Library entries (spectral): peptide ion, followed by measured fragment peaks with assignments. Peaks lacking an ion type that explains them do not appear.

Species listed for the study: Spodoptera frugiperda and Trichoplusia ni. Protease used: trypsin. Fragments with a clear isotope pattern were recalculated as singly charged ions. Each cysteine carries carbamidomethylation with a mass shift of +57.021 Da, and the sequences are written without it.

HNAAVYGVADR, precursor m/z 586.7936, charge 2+
(175.119, 3577) <y1+>
(252.109, 3914) <b2+>
(680.339, 1469) <y6+>
(779.405, 1674) <y7+>
(850.444, 1710) <y8+>
(921.480, 5371) <y9+>
(1035.527, 10000) <y10+>
Reliability: 0.99

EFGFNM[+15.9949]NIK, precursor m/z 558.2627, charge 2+
(120.081, 10000) <imm(F)>
(129.102, 1436) <y1-H2O+>
(130.086, 933) <y1-NH3+>
(147.113, 1377) <y1+>
(249.123, 2336) <a2+>
(259.108, 1451) <b2-H2O+>
(374.240, 358) <y3+>
(457.278, 383) <y4-CH4SO+>
(521.276, 449) <y4+>
(571.319, 848) <y5-CH4SO+>
(618.293, 327) <y5-NH3+>
(635.318, 1070) <y5+>
(775.410, 1058) <y7-CH4SO+>
(782.387, 359) <y6+>
(839.402, 579) <y7+>
Reliability: 0.99